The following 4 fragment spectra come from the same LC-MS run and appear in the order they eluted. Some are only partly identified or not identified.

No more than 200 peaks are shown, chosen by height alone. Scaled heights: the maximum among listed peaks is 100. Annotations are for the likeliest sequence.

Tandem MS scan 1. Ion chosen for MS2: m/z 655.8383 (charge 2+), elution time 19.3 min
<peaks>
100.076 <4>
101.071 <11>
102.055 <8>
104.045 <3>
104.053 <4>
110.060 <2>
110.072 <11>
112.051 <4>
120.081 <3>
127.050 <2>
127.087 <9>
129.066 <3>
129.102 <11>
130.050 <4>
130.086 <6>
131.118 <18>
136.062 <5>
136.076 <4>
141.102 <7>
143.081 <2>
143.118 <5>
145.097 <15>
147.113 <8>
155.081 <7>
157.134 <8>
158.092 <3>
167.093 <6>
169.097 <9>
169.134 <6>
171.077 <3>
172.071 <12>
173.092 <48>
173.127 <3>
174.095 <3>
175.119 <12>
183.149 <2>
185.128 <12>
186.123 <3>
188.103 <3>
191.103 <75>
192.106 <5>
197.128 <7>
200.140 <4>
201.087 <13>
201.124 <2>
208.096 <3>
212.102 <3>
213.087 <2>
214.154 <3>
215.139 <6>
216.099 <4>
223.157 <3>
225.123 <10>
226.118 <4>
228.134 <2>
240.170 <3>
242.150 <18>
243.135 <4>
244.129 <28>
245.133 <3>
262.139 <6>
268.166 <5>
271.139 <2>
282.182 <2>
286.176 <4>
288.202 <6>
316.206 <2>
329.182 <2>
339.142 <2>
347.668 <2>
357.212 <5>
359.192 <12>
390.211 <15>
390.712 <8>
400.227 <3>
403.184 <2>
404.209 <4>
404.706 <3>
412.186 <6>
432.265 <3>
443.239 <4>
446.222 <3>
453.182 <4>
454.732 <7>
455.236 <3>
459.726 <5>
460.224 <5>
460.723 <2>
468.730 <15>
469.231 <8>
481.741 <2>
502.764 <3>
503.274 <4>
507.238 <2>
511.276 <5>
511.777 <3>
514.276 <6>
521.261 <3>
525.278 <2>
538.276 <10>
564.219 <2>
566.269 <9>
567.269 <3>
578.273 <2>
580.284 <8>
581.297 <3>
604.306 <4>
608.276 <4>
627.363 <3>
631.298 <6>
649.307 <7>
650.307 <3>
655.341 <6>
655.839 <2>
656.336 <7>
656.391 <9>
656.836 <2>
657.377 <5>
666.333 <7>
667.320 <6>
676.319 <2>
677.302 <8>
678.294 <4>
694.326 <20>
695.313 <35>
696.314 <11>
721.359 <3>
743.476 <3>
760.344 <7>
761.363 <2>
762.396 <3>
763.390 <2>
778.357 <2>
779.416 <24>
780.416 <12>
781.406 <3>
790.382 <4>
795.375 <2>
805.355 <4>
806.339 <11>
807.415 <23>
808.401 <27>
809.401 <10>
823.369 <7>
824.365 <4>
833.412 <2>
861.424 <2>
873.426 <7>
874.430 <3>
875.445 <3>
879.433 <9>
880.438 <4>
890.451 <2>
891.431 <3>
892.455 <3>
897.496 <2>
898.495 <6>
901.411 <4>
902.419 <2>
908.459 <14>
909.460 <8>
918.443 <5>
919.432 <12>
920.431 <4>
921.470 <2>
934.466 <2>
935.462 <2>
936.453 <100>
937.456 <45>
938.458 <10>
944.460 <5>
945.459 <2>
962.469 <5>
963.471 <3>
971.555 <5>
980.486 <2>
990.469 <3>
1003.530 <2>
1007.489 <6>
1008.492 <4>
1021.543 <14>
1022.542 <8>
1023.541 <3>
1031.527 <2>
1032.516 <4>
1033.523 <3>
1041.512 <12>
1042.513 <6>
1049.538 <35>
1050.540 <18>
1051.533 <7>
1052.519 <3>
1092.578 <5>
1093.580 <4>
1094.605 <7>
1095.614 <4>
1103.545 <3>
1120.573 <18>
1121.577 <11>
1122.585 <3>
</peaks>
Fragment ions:
- y2, 191.103
- y3, 262.139
- b2, 242.150
- b3, 329.182
- b5, 580.284
- b6, 694.326
- b6++, 347.668
- b7, 807.415
- b7++, 404.209
- b8, 936.453
- b8++, 468.730
- b9, 1049.538
- b10, 1120.573
- y2-H2O, 173.092
- y3-H2O, 244.129
- y4-H2O, 357.212
- b2-NH3, 225.123
- b6-H2O, 676.319
- b6-NH3, 677.302
- b7-NH3, 790.382
- b8-H2O, 918.443
- b8-NH3, 919.432
- b8-H2O++, 459.726
- b9-H2O, 1031.527
- b9-NH3, 1032.516
- b10-NH3, 1103.545
- a2, 214.154
- a6, 666.333
- a7, 779.416
- a8, 908.459
- a9, 1021.543
- a10, 1092.578
- prec++, 655.839
- internal LA-CO, 157.134
- internal LA, 185.128
- internal QS-CO, 188.103
- internal NI-CO, 200.140
- internal IE-CO, 215.139
- internal QS, 216.099
- internal NI, 228.134
- internal IE, 243.135
- internal LAT-H2O, 268.166
- internal LAT, 286.176
- internal SGH[Carbamidomethyl], 339.142
- internal SGH[Carbamidomethyl]N, 453.182
- immonium Q, 101.071
- immonium E, 102.055
- immonium H, 110.072
- y2-H2O 13C, 174.095
- y2 13C, 192.106
- y3-H2O 13C, 245.133
- b8-H2O++ 13C, 460.224
- b8-H2O++ 13C2, 460.723
- b8++ 13C, 469.231
- a7 13C, 780.416
- a8 13C, 909.460
- b8-NH3 13C, 920.431
- b8 13C, 937.456
- b8 13C2, 938.458
- a9 13C, 1022.542
- a9 13C2, 1023.541
- b9-NH3 13C, 1033.523
- b9 13C, 1050.540
- a10 13C, 1093.580
- b10 13C, 1121.577
- b10 13C2, 1122.585
Potential peptides:
* LQSGH[Carbamidomethyl]NIELATA [moderate]

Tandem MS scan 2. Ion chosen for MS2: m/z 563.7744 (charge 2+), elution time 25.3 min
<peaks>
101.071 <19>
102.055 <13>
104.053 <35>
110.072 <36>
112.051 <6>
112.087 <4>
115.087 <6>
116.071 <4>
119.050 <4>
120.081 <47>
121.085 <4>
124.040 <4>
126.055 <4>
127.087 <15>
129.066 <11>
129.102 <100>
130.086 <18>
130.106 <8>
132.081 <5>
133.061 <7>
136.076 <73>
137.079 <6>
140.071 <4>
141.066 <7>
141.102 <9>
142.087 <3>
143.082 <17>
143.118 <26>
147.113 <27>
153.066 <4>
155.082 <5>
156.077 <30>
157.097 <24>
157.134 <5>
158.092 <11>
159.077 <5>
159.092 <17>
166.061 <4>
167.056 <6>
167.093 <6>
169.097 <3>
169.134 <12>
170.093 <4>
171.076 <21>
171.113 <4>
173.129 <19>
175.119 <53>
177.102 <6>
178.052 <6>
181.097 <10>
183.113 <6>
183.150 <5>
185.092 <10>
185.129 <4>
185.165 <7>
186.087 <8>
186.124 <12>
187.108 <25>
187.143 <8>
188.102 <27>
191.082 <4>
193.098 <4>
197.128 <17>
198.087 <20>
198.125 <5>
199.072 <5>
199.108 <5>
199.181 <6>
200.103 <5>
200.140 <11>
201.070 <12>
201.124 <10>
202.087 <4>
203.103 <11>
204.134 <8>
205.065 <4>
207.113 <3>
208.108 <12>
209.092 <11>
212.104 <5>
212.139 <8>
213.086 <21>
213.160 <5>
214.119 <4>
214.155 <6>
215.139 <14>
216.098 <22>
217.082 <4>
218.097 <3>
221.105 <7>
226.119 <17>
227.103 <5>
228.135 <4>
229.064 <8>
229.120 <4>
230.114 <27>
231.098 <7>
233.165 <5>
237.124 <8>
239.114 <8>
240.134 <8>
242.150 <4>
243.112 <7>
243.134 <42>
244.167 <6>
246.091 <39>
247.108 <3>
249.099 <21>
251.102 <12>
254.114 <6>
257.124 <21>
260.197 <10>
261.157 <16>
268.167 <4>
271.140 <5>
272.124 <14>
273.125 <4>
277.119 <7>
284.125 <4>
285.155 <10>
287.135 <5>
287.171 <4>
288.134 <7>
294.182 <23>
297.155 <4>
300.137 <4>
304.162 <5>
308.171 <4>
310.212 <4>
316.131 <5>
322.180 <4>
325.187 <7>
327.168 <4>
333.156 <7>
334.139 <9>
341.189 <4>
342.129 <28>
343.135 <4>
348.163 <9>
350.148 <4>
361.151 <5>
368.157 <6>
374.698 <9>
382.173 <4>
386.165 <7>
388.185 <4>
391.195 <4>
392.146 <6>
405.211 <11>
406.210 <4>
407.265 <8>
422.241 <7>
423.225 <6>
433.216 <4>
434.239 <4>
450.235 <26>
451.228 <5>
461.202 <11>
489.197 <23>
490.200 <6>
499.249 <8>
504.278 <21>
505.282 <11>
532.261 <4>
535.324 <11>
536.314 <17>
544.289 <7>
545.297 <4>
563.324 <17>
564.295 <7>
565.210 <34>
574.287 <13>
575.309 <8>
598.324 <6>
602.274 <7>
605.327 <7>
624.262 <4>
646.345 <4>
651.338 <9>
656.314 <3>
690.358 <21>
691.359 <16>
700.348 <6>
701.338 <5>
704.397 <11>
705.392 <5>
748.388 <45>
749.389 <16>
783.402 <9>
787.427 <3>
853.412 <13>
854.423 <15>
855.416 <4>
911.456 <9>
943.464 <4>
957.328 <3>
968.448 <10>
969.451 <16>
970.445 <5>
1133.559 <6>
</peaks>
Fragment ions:
- y1, 175.119
- y2, 304.162
- y3, 405.211
- y4, 504.278
- y5, 690.358
- y7, 968.448
- b2, 157.097
- b3, 272.124
- y1-NH3, 158.092
- y2-NH3, 287.135
- y3-NH3, 388.185
- b3-H2O, 254.114
- a2, 129.102
- immonium E, 102.055
- immonium R-NH3, 112.087
- immonium Y, 136.076
- immonium W, 159.092
- a2 13C, 130.106
- immonium Y 13C, 137.079
- b3 13C, 273.125
- y3 13C, 406.210
- y4 13C, 505.282
- y5 13C, 691.359
- y7 13C, 969.451
Potential peptides:
* GVDYWVTER picked at isotope +2 [strong]
Calculated monoisotopic mass: 1123.5298 Da; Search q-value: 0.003

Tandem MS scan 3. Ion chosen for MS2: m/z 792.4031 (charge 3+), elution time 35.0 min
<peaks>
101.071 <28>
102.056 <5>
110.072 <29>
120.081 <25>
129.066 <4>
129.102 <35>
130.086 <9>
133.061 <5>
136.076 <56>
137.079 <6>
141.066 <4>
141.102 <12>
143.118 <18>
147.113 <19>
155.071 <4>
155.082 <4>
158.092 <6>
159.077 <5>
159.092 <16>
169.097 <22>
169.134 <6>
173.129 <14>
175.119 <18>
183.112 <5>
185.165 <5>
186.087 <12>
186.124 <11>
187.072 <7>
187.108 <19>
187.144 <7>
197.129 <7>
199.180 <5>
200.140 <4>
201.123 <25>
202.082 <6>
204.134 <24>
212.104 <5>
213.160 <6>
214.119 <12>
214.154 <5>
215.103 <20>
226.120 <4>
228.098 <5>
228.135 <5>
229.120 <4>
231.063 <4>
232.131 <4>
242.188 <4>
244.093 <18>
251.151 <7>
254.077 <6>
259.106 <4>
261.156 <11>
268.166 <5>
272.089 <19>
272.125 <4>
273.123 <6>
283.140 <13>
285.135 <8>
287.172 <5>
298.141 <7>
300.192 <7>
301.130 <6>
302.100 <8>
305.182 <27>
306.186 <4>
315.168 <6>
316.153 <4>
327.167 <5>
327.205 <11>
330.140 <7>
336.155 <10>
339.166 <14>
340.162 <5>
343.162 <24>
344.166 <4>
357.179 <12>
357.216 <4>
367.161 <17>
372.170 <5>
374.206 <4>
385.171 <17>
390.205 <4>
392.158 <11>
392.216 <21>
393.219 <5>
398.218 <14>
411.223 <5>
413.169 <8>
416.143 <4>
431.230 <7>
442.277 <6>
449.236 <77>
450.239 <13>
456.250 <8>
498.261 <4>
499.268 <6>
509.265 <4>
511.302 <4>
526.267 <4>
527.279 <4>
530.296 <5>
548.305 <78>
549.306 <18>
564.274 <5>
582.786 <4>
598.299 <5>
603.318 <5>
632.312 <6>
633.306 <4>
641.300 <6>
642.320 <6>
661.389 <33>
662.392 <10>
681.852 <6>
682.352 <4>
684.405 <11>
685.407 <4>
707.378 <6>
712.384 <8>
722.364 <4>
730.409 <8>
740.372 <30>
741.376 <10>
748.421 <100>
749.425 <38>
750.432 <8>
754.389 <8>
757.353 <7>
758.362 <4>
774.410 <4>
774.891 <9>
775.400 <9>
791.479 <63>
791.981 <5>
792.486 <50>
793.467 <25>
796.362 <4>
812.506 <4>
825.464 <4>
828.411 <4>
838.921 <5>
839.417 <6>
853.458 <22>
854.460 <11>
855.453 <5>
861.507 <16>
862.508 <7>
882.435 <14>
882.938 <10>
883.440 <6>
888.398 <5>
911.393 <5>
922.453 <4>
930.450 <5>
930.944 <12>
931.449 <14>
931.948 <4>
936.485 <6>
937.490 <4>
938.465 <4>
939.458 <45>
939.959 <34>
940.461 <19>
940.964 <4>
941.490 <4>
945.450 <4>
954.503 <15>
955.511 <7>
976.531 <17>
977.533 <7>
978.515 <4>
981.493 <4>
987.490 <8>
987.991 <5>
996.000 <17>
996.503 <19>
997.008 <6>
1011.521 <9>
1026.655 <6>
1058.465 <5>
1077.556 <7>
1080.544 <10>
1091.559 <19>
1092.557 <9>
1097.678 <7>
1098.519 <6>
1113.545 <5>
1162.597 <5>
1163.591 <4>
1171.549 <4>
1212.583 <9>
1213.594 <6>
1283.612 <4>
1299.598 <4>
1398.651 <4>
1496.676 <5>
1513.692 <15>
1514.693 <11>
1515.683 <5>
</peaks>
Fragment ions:
- y1, 147.113
- y2, 204.134
- y3, 305.182
- y4, 392.216
- y5, 449.236
- y6, 548.305
- y7, 661.389
- y8, 748.421
- y9, 861.507
- y10, 976.531
- y11, 1091.559
- y12, 1162.597
- y21++, 1080.544
- b2, 215.103
- b3, 343.162
- b4, 456.250
- b5, 603.318
- b6, 740.372
- b7, 853.458
- b8, 954.503
- b9, 1011.521
- b12++, 642.320
- b14, 1513.692
- b14++, 757.353
- y1-H2O, 129.102
- y1-NH3, 130.086
- y2-H2O, 186.124
- y3-H2O, 287.172
- y4-H2O, 374.206
- y5-H2O, 431.230
- y6-H2O, 530.296
- y8-H2O, 730.409
- b6-H2O, 722.364
- b8-H2O, 936.485
- b14-NH3, 1496.676
- a2, 187.108
- a3, 315.168
- a7, 825.464
- internal TG-H2O, 141.066
- internal NA-CO, 158.092
- internal TG, 159.077
- internal IS-CO, 173.129
- internal IS-H2O, 183.112
- internal IV-CO, 185.165
- internal NA, 186.087
- internal AD, 187.072
- internal IS, 201.123
- internal SN, 202.082
- internal IV, 213.160
- internal DI, 229.120
- internal DD, 231.063
- internal DQ, 244.093
- internal HI, 251.151
- internal GSN, 259.106
- internal FH, 285.135
- internal DIS-H2O, 298.141
- internal SIV, 300.192
- internal ADD, 302.100
- internal DIS, 316.153
- internal GSNA, 330.140
- internal DQL, 357.179
- internal SIVG, 357.216
- internal LFH, 398.218
- internal NADD, 416.143
- internal FHIT, 499.268
- internal LFHI, 511.302
- immonium Q, 101.071
- immonium H, 110.072
- immonium F, 120.081
- y3 13C, 306.186
- b3 13C, 344.166
- y4 13C, 393.219
- y5 13C, 450.239
- y6 13C, 549.306
- y7 13C, 662.392
- b6 13C, 741.376
- y8 13C, 749.425
- y8 13C2, 750.432
- b7 13C, 854.460
- y9 13C, 862.508
- b8-H2O 13C, 937.490
- b8 13C, 955.511
- y10 13C, 977.533
- y11 13C, 1092.557
- y12 13C, 1163.591
- b14 13C, 1514.693
- b14 13C2, 1515.683
Potential peptides:
* VDQLFHITGSNADDISIVGSTGK picked at isotope +1 [very strong]
Calculated monoisotopic mass: 2373.1812 Da; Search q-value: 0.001

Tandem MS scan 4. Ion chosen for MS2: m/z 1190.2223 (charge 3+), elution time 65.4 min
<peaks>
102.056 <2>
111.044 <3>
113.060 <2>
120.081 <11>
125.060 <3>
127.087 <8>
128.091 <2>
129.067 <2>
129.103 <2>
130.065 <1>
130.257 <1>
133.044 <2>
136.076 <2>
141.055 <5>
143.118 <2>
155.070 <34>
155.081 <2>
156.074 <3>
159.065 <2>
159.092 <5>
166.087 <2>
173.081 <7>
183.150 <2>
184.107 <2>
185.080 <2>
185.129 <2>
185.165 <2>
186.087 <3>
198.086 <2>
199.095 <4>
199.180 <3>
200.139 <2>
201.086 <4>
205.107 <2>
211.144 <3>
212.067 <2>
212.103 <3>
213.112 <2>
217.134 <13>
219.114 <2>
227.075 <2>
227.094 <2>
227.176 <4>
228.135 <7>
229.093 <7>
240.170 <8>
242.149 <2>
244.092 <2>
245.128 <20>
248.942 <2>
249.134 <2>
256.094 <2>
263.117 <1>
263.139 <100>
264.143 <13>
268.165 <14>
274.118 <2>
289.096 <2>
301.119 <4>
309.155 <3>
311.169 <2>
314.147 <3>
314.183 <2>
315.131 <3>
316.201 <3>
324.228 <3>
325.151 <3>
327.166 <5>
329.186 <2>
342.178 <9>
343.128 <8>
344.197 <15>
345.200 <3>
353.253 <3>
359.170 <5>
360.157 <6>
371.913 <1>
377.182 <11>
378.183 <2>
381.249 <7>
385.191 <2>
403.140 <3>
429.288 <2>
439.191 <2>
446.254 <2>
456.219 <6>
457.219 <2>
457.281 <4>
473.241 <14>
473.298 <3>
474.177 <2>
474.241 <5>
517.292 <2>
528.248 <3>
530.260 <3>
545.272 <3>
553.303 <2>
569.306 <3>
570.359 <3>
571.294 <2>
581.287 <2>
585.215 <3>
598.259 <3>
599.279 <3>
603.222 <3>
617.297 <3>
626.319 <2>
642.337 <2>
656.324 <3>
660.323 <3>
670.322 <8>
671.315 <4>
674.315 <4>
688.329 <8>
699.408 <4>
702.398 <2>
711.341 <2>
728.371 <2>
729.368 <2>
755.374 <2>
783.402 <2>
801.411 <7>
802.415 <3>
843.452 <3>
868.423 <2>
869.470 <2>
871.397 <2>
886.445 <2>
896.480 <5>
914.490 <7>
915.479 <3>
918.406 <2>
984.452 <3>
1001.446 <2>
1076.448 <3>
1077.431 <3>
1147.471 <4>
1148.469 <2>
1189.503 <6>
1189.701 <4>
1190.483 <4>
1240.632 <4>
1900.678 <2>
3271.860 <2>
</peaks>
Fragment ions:
- y1, 166.087
- y2, 263.139
- y3, 377.182
- b2, 227.176
- b3, 324.228
- b5, 570.359
- b6, 699.408
- b8, 843.452
- b9, 914.490
- y2-H2O, 245.128
- y3-H2O, 359.170
- y3-NH3, 360.157
- y4-NH3, 473.241
- b9-H2O, 896.480
- a2, 199.180
- internal C[Carbamidomethyl]GA, 289.096
- internal PTQ-H2O, 309.155
- internal GANA, 314.147
- internal NAE, 315.131
- internal PTQ, 327.166
- internal LNN, 342.178
- internal PFV, 344.197
- internal C[Carbamidomethyl]GAN, 403.140
- internal NNLN, 456.219
- internal LPFV, 457.281
- internal PFVEG, 530.260
- internal PTQFA, 545.272
- internal PFVEGS, 617.297
- internal PTQFAE, 674.315
- immonium E, 102.056
- immonium F, 120.081
- immonium C(cam), 133.044
- immonium W, 159.092
- y2 13C, 264.143
- internal PFV 13C, 345.200
- y3 13C, 378.183
- internal NNLN 13C, 457.219
- y4-NH3 13C, 474.241
Potential peptides:
* LLPFVEGSAPTQFAEC[Carbamidomethyl]GANAESGESWLNNLNPF picked at isotope +2 [moderate]
* LLPFVEGSAPTQFAEC[Carbamidomethyl]GAN[Deamidated]AESGESWLNNLNPF picked at isotope +1 [very weak]
* LLPFVEGSAPTQFAEC[Carbamidomethyl]GANAESGESWLN[Deamidated]NLNPF picked at isotope +1 [very weak]
* LLPFVEGSAPTQFAEC[Carbamidomethyl]GANAESGESWLNN[Deamidated]LNPF picked at isotope +1 [very weak]
The 1 Da shift has two readings: isotope or deamidation.

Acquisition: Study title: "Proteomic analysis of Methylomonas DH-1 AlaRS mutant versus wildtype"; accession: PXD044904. Sample origin: Methylomonas sp. The study asks why a single-point mutation (L219M) in alanyl-tRNA synthetase raises lactate tolerance in the methanotroph Methylomonas sp. DH-1. Whole-cell proteomes of strains carrying wild-type AlaRS or AlaRS L219M were compared under normal growth and lactate stress. Recorded for this sample: strain: DH-1; material: cells; medium: nitrate mineral salts medium with 20% methane. The protease used was trypsin. Data were collected with HCD fragmentation on Q Exactive Plus.